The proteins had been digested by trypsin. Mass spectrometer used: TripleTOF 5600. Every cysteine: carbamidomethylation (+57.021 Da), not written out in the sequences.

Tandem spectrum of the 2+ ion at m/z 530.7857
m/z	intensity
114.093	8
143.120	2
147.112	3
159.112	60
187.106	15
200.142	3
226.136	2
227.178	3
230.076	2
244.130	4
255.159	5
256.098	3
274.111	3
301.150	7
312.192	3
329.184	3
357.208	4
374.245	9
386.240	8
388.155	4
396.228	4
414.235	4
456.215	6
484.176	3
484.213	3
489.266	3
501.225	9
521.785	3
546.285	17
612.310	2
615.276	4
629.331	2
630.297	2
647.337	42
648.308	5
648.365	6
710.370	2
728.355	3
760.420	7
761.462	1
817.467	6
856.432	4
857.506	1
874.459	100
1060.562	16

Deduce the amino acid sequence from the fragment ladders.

The neutral mass is 1059.557 Da for the 2+ precursor at m/z 530.7857.

y-ion ladder, read starting at the C-terminus, from H2O plus a proton (19.018):
y1 147.112: +128.094 = K
y3 374.245: +227.133 = a gap (could be A + R, or L/I + N, or Q + V, in either order)
y4 489.266: +115.021 = D
y5 546.285: +57.019 = G
y6 647.337: +101.052 = T
y7 760.420: +113.083 = L/I
y(n) 874.459: +114.039 = a gap consistent with N, or G + G
What remains between the final y ion and the whole peptide (MH+)? 186.11 = a gap (could be S + V, in either order)

b ladder, starting at 1.007 for a proton, read from the N-terminus:
b(n) 187.106: +186.099 = a gap (could be W, or S + V, in either order)
b(n) 244.130: +57.024 = G
b(n) 301.150: +57.020 = G
b(n) 414.235: +113.085 = L/I

Together the steps give (186.099 Da)GGLTGD(227.133 Da)K, with each open stretch written as its mass. Mass does not tell L from I, so L stands for either.

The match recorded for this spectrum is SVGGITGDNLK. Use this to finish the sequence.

186.099 = SV (calculated 186.100)
227.133 = NL (calculated 227.127)
Total: 1059.556 Da calculated, 1059.557 Da from the precursor.

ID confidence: 0.99
Ions assigned:
- 147.112: y(1)+
- 159.112: a(2)+
- 187.106: b(2)+
- 230.076: int DN
- 244.130: b(3)+
- 301.150: b(4)+
- 329.184: int GGIT
- 357.208: y(3)-NH3+
- 374.245: y(3)+
- 386.240: a(5)+
- 396.228: b(5)-H2O+
- 414.235: b(5)+
- 489.266: y(4)+
- 521.785: precursor-H2O++
- 546.285: y(5)+
- 629.331: y(6)-H2O+
- 647.337: y(6)+
- 760.420: y(7)+
- 874.459: y(9)+
- 1060.562: precursor+